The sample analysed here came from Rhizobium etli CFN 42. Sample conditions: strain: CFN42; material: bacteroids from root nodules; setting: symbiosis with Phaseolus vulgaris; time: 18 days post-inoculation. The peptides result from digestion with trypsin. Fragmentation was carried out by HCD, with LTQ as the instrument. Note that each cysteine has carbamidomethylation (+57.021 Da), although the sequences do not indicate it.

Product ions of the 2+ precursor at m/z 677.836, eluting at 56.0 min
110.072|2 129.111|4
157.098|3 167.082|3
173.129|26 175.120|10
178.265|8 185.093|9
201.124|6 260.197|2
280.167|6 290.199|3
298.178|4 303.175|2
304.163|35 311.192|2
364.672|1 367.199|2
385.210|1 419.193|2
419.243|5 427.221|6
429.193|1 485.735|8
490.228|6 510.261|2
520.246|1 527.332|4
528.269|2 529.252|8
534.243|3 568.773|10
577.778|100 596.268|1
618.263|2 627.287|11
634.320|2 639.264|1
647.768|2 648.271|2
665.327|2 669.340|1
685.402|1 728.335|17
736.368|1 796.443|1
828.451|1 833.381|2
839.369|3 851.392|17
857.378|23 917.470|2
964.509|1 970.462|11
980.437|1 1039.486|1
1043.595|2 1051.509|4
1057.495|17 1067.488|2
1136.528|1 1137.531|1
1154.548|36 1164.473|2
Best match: SLPSIETHADER
Posterior probability: 0.99
Close rivals: none
Calculated monoisotopic mass: 1353.6525 Da; Backbone bonds with an ion: 11 of 11; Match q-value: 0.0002; Protein: Transcriptional regulator protein, LacI family (RHE_CH02981, Q2K5Y8); Measured neutral mass: 1353.657 Da; Order taken from the database: none
Ion assignments:
110.072  H immonium
157.098  int. PS-28
167.082  int. PS-18
173.129  a(2)
175.120  y(1)
185.093  int. PS
201.124  b(2)
280.167  b(3)-18
298.178  b(3)
304.163  y(2)
364.672  y(6)^2
367.199  b(4)-18
385.210  b(4)
419.193  y(3)
427.221  int. PSIE
429.193  y(7)^2
485.735  y(8)^2
490.228  y(4)
520.246  y(9)-18^2
528.269  int. PSIET
529.252  y(9)^2
568.773  y(10)-18^2
577.778  y(10)^2
627.287  y(5)
634.320  y(11)^2
665.327  int. PSIETH
728.335  y(6)
839.369  y(7)-18
857.378  y(7)
970.462  y(8)
1039.486  y(9)-18
1051.509  b(10)
1057.495  y(9)
1136.528  y(10)-18
1137.531  y(10)-17
1154.548  y(10)